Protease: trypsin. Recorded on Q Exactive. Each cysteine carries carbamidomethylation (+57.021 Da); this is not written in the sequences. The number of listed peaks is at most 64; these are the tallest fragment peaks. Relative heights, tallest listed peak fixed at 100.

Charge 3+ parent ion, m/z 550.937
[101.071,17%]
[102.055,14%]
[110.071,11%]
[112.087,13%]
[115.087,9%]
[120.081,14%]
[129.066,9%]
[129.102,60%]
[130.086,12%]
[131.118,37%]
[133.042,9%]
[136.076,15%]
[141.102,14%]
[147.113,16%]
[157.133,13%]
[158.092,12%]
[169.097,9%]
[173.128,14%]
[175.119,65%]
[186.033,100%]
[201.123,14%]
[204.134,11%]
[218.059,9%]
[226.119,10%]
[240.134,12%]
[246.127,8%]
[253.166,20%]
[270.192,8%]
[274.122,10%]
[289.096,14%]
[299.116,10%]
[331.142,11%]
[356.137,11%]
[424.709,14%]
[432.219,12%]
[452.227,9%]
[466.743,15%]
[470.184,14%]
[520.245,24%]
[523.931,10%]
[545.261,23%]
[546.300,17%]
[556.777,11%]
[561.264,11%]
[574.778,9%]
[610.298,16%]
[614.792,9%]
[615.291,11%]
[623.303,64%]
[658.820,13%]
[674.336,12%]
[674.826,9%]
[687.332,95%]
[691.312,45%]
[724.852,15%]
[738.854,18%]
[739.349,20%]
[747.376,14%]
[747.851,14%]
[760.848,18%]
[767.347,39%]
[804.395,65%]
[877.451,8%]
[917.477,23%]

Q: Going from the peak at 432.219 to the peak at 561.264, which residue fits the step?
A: The match is glutamate (E): gap 129.045, residue mass 129.043.

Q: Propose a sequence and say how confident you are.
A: LRFEQERMEQER
Reliability: confident, 99%

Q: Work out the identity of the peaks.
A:
m/z 101.071: imm(Q)
m/z 102.055: imm(E)
m/z 112.087: imm(R-NH3)
m/z 120.081: imm(F)
m/z 158.092: y1-NH3
m/z 175.119: y1
m/z 253.166: b2-NH3
m/z 270.192: b2
m/z 424.709: y6++
m/z 432.219: y3
m/z 545.261: p-NH3+++
m/z 546.300: b4
m/z 561.264: y4
m/z 610.298: b9++
m/z 674.336: b10++
m/z 691.312: y10++
m/z 738.854: b11++
m/z 739.349: b11++ isotope
m/z 760.848: y11-NH3++

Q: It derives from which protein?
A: Drebrin (Dbn1, Q9QXS6), residues 204 to 215.

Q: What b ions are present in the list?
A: b2, b4, b9, b10 and b11.